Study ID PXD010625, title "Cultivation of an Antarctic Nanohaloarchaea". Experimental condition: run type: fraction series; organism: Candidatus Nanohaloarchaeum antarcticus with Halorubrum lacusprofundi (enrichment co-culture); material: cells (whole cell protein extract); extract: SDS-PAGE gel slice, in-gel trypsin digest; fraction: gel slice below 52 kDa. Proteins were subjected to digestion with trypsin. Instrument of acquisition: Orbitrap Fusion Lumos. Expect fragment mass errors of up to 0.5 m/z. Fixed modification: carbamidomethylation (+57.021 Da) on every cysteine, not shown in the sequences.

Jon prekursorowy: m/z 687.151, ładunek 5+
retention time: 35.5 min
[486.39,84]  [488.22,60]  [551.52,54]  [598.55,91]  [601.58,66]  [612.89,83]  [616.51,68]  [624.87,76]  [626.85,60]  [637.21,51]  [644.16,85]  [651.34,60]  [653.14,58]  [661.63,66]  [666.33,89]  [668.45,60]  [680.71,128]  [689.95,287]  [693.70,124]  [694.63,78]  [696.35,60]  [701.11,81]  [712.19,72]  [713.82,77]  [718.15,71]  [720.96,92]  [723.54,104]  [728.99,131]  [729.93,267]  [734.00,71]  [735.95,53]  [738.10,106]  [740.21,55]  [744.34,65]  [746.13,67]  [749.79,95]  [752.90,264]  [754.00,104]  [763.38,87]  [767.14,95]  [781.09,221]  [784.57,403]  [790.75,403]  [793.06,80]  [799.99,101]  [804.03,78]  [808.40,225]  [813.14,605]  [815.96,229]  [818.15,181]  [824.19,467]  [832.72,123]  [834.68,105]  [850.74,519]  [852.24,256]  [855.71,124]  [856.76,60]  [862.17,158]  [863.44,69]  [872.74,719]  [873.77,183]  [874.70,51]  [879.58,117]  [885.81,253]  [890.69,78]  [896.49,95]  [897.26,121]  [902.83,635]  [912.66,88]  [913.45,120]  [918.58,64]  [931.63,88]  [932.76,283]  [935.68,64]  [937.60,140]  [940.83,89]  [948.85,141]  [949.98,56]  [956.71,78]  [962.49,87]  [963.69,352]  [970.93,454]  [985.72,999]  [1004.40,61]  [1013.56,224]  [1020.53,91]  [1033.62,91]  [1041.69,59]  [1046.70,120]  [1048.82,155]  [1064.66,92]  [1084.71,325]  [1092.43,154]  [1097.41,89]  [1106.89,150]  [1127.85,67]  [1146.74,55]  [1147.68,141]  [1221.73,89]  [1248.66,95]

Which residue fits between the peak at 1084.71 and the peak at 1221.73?
The separation is 137.02, consistent with histidine (H) at residue mass 137.06.

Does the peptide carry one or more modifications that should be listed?
No, nothing to report.

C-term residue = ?
It is arginine (R).

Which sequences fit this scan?
DALADHGVALTNASGVHGPNIAEHVLGSMITHAR (very strong)

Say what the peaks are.
y8 872.74, y9 985.72, y10 1084.71, y11 1221.73, y18^2 970.93, y20^2 1048.82, y21^2 1092.43, y22^2 1127.85, y24^3 824.19, b5 486.39, b10 963.69, b11 1064.66, b22^2 1041.69, b11-H2O 1046.70, a10 935.68, y8 iso1 873.77

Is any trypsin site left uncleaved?
None were missed.

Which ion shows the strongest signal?
mz=985.72; ion=y9; description=the last 9 residues (LGSMITHAR), charge 1+

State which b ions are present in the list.
b5, b10, b11 and b22.

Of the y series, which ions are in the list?
y8, y9, y10, y11, y18, y20, y21, y22 and y24.